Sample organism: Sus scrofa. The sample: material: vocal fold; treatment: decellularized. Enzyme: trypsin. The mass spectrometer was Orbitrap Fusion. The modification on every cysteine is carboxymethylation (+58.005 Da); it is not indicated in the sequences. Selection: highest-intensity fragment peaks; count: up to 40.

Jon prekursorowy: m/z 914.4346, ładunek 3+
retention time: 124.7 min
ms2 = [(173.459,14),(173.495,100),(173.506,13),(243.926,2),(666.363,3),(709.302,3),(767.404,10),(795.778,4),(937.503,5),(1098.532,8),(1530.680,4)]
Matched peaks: 666.363 y6, 709.302 b12(2+), 767.404 y7, 937.503 y9, 1098.532 y10, 1530.680 b13
Potential peptides:
1. ADQELLMYSHDNIICGITSVAFSR (0.90)
Modified residues: only the fixed ones | Chemical formula: C118H185N31O40S2 | Error: -0.6 ppm | Explained intensity: 20% | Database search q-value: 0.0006 | Measured neutral mass: 2740.282 Da